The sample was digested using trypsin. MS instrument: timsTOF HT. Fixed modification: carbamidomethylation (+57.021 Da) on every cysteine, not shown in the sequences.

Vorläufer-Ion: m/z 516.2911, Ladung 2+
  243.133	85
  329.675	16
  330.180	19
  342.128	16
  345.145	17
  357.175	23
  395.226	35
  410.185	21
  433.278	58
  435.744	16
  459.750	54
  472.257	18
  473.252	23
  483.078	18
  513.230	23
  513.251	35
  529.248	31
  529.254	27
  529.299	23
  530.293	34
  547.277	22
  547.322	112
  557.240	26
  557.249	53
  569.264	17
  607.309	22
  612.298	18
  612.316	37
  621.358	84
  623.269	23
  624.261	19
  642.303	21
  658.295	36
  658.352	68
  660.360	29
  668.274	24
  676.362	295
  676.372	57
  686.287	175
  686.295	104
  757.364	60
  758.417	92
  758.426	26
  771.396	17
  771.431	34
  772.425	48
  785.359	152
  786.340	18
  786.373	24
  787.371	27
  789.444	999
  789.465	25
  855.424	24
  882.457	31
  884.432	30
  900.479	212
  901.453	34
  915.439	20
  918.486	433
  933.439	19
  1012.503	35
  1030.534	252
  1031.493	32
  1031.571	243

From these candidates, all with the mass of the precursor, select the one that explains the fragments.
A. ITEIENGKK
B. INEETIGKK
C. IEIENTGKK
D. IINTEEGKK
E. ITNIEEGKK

It is C, IEIENTGKK. Looking at matched b and y ions, we get 3 for A, 4 for B, 9 for C, 3 for D and 3 for E.

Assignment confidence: very high
Matched peaks:
mz,ion
243.13,b2
329.68,y6-H2O 2+
357.18,IEN internal
395.23,y7 2+
433.28,y4
459.75,y8 2+
530.29,y5-NH3
547.32,y5
658.35,y6-H2O
676.36,y6
757.36,b7
771.43,y7-H2O
772.43,y7-NH3
789.44,y7
900.48,y8-H2O
901.45,y8-NH3
918.49,y8
1031.57,parent